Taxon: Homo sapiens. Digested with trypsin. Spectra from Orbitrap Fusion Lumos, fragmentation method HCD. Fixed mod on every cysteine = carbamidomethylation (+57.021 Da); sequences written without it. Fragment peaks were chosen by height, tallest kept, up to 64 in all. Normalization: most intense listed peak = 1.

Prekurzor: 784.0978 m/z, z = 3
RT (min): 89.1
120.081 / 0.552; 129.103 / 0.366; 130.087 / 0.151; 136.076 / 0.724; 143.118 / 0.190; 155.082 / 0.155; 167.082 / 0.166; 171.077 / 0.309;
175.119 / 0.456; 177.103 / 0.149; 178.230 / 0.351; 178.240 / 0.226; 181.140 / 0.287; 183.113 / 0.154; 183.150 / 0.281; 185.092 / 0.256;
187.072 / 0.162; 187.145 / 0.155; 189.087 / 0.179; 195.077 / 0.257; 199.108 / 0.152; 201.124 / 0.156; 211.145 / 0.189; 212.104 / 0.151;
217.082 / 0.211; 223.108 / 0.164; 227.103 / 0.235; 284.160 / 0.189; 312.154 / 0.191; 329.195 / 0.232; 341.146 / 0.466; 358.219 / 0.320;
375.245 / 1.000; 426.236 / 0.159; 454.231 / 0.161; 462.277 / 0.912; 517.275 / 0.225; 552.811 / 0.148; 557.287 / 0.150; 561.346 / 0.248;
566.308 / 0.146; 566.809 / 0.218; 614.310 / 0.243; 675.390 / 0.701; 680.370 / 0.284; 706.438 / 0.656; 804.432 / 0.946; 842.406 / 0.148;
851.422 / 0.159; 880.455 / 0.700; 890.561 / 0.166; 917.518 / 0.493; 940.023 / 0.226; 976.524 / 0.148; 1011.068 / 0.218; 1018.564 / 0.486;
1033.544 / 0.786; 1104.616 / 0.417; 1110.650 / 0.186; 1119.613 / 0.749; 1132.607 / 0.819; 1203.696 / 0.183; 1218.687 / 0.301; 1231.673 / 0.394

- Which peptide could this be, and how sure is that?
    DTLTSR[Label:13C(6)]PAQGVVTTLENVSPPR[Label:13C(6)], 0.99

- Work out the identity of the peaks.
  167.08 int(SP-H2O), 181.14 y1, 183.11 int(VT-H2O), 185.09 int(SP), 189.09 a2, 201.12 int(VT), 217.08 b2, 284.16 int(VSP), 312.15 b3-H2O, 329.20 y6-H2O(2+), 358.22 y3-NH3, 375.25 y3, 462.28 y4, 517.28 b10(2+), 561.35 y5, 566.81 b11(2+), 675.39 y6, 680.37 b6, 804.43 y7, 917.52 y8, 976.52 b9, 1011.07 y19(2+), 1018.56 y9, 1033.54 b10, 1104.62 a11, 1119.61 y10, 1132.61 b11, 1218.69 y11, 1231.67 b12

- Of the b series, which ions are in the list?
  b2, b6, b9, b10, b11 and b12.

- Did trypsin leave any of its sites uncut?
  Zero missed sites.

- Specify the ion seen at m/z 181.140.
  The ion y1 gives the peak at m/z 181.140; it corresponds to the last residue (R), charge 1+.

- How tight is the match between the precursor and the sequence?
  m/z (calc) = 784.0970; error = +1.1 ppm.